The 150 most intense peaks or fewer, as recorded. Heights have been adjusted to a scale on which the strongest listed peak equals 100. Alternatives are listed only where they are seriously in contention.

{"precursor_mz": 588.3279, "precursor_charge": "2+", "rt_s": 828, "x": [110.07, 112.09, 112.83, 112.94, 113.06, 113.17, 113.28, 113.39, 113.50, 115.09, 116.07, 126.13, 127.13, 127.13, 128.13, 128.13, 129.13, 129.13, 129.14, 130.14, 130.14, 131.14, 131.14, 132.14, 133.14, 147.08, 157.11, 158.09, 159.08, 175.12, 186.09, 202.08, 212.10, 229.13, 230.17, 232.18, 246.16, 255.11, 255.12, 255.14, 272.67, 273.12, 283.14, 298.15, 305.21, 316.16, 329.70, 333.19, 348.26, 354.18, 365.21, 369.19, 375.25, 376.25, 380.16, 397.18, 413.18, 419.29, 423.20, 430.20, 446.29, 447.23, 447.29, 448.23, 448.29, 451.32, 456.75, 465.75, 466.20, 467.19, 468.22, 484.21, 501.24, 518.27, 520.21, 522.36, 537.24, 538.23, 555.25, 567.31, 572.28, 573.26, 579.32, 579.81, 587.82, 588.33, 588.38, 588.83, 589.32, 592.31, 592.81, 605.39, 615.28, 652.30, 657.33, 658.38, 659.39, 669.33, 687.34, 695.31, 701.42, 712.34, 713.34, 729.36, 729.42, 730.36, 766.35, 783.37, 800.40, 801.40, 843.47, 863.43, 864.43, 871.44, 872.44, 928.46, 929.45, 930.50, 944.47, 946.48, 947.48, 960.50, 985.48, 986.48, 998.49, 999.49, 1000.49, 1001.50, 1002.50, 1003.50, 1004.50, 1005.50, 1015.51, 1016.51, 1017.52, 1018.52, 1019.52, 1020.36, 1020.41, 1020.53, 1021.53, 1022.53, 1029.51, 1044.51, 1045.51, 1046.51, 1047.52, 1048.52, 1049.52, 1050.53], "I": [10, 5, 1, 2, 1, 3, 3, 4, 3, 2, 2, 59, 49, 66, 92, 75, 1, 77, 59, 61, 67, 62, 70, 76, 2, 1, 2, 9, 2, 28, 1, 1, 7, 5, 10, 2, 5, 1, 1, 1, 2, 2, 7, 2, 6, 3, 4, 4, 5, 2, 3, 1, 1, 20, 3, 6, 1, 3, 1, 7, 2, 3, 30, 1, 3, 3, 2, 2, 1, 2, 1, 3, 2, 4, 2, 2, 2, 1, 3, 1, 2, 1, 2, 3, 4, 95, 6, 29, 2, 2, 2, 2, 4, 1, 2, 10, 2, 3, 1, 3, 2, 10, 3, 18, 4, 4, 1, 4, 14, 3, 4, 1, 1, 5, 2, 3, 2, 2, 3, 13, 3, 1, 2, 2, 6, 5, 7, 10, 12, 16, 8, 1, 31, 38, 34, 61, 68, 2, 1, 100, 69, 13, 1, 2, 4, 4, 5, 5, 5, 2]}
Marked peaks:
m/z 175.12: y(1) +R
m/z 246.16: y(2) +A
m/z 333.19: y(3) +S
m/z 447.23: y(4) +N
m/z 518.27: y(5) +A
m/z 729.36: y(7) +PN
m/z 800.40: y(8) +A
m/z 376.25: b(1) +[+304.2071]-A
m/z 447.29: b(2) +A
m/z 658.38: b(4) +PN
m/z 729.42: b(5) +A
m/z 843.47: b(6) +N
m/z 930.50: b(7) +S
m/z 157.11: y(1)-H2O
m/z 158.09: y(1)-NH3
m/z 229.13: y(2)-NH3
m/z 316.16: y(3)-NH3
m/z 430.20: y(4)-NH3
m/z 501.24: y(5)-NH3
m/z 615.28: y(6)-NH3
m/z 712.34: y(7)-NH3
m/z 783.37: y(8)-NH3
m/z 348.26: a(1)
m/z 419.29: a(2)
m/z 701.42: a(5)
m/z 579.32: parent-H2O++
m/z 579.81: parent-NH3++
m/z 588.33: parent++
m/z 255.11: internal ANS-H2O
m/z 273.12: internal ANS
m/z 283.14: internal APN
m/z 354.18: internal APNA
m/z 397.18: internal PNAN
m/z 484.21: internal PNANS
m/z 555.25: internal PNANSA
m/z 112.09: immonium R-NH3
m/z 305.21: whole tag
m/z 126.13: tag reporter
m/z 127.13: tag reporter
m/z 127.13: tag reporter
m/z 128.13: tag reporter
m/z 128.13: tag reporter
m/z 129.13: tag reporter
m/z 129.13: tag reporter
m/z 129.14: tag reporter
m/z 130.14: tag reporter
m/z 130.14: tag reporter
m/z 131.14: tag reporter
m/z 131.14: tag reporter
m/z 132.14: tag reporter
m/z 133.14: tag reporter
m/z 448.23: y(4) iso1
m/z 448.29: b(2) iso1
m/z 588.83: parent++ iso1
m/z 589.32: parent++ iso2
m/z 659.39: b(4) iso1
m/z 713.34: y(7)-NH3 iso1
m/z 730.36: y(7) iso1
m/z 801.40: y(8) iso1
Interpretation: [+304.2071]-AAPNANSAR (firm, 99%)
Calculated monoisotopic mass: 1174.6379 Da | Precursor mass error: +2.8 ppm | Share of listed intensity explained: 64% | Cleavage: one end was not made by the enzyme | Stretches of unproven order: P3-N4

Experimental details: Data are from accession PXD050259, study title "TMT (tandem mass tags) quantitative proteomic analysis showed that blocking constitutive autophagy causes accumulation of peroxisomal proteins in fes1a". The sample was sourced from Arabidopsis thaliana. Experimental condition: material: seedlings; medium: MS solid medium. For digestion, trypsin was used. The peptide ions were fragmented by HCD; the mass spectrometer was Q Exactive HF.